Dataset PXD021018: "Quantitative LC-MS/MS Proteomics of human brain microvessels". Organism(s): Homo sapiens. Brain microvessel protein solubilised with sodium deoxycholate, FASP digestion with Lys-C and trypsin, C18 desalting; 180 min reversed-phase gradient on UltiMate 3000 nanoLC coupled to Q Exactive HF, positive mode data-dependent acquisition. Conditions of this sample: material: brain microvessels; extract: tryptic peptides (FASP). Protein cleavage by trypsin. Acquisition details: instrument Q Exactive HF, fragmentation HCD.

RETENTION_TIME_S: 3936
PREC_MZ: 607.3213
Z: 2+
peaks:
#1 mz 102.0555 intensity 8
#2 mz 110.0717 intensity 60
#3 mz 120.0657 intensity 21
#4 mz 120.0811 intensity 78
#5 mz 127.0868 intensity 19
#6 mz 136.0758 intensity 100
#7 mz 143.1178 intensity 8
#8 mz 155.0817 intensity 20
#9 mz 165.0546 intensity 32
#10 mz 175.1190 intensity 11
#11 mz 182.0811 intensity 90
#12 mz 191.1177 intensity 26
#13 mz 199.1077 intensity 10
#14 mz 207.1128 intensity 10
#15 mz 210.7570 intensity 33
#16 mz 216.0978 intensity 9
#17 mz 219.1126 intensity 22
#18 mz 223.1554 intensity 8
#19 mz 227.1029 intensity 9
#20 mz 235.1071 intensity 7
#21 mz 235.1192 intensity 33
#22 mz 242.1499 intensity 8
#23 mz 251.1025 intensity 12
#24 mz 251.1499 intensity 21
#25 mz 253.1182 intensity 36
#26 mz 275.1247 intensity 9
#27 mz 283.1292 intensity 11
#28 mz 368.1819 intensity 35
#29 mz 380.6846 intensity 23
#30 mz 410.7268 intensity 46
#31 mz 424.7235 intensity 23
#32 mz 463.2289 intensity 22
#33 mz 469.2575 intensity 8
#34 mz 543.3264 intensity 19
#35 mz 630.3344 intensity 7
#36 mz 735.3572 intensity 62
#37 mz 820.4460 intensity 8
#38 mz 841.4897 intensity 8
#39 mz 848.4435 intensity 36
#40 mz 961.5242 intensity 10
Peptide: AFIHHELLAY
Match confidence: 0.99
Other candidates: none in contention
Explained intensity: 64%; Bond coverage: 6 of 9; Protein: Dynamin-2 (DNM2, P50570); Residues: 689-698; Protein's organism: Homo sapiens; Precursor neutral mass: 1212.628 Da; Cleavage: one end was not made by the enzyme
Fragment matches: {"Imm-E": 102.0555, "Imm-H": 110.0717, "Imm-F": 120.0811, "Imm-Y": 136.0758, "y1": 182.0811, "a2": 191.1177, "b2": 219.1126, "internal IH-CO": 223.1554, "y2-H2O": 235.1071, "internal IH": 251.1499, "y2": 253.1182, "internal HH": 275.1247, "b6 2+": 368.1819, "b7 2+": 424.7235, "b4": 469.2575, "b6": 735.3572, "a7": 820.4460, "b7": 848.4435, "b8": 961.5242}